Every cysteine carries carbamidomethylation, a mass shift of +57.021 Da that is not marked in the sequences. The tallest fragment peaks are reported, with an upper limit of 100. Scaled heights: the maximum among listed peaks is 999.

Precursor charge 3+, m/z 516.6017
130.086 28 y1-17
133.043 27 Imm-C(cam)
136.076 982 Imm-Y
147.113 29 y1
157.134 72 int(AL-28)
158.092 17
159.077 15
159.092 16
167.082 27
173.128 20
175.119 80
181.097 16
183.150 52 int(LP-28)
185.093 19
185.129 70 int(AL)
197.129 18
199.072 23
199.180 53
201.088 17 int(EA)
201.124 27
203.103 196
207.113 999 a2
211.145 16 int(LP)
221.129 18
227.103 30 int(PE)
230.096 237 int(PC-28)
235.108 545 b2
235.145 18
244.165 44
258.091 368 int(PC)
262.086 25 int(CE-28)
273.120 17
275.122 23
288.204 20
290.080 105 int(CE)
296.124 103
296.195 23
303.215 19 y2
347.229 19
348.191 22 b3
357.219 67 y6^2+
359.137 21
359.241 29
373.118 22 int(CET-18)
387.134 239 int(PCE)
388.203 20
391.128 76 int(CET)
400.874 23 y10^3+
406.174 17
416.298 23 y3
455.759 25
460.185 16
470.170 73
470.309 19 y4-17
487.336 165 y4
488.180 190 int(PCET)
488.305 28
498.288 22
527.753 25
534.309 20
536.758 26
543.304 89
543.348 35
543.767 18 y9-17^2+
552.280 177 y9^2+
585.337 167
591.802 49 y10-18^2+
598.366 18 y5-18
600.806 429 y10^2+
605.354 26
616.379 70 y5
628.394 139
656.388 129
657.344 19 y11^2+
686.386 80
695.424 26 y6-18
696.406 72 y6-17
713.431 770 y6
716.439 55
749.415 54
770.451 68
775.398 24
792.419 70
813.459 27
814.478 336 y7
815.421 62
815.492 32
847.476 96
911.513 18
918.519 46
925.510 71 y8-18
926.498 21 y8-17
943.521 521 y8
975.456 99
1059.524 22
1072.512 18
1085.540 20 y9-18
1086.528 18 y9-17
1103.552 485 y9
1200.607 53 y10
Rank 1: AYLPCETPEALRK
Certainty: 99%
Competing matches: none
Theoretical neutral mass: 1546.7814 Da | Cleavages seen: 11 of 12 | Protein: Lipoxygenase (KK1_007736, A0A151U6X0) | Location: 160-172

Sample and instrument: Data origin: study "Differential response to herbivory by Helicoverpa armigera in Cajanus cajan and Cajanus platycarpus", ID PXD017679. In terms of species, the sample is from Cajanus cajan. Recorded for this sample: material: leaf. Proteins were subjected to digestion with trypsin. Which instrument? Q Exactive HF.